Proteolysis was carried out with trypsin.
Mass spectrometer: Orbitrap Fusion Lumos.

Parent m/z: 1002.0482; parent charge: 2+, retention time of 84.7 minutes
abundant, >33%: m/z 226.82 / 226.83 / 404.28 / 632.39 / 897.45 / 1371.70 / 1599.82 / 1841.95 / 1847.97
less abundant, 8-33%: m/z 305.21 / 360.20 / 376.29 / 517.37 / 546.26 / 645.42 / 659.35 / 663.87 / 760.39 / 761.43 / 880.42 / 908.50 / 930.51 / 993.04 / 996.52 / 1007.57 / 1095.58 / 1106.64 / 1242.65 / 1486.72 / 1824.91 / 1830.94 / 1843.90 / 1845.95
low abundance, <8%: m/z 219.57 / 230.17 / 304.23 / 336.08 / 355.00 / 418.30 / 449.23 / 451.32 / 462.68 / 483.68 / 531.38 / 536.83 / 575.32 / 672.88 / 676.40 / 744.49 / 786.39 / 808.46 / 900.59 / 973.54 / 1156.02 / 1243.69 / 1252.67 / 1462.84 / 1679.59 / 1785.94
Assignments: 360.20 (y3 +NAR), 546.26 (y5 +GE), 659.35 (y6 +L), 760.39 (y7 +T), 897.45 (y8 +H), 449.23 (y8²⁺), 996.52 (y9 +V), 1095.58 (y10 +V), 1242.65 (y11 +F), 1371.70 (y12 +E), 1486.72 (y13 +D), 1599.82 (y14 +L), 404.28 (b1 +(tmtpro)-V), 517.37 (b2 +L), 632.39 (b3 +D), 761.43 (b4 +E), 908.50 (b5 +F), 1007.57 (b6 +V), 1106.64 (b7 +V), 1243.69 (b8 +H), 672.88 (b9²⁺ +T), 880.42 (y8-NH3), 663.87 (b9-H2O²⁺), 376.29 (a1), 993.04 (precursor-H2O²⁺), 305.21 (whole tag)
First choice: (tmtpro)-VLDEFVVHTLGENAR [0.99]
Mods: a TMTpro tag on the N-terminus | Formula: C83[13C]7H144N22[15N]2O27 | Theoretical neutral mass: 2002.0808 Da | Cleavages seen: 11 of 14 | Precursor neutral mass: 2002.082 Da | Residues the ladder does not order: G11-E12, N13-R15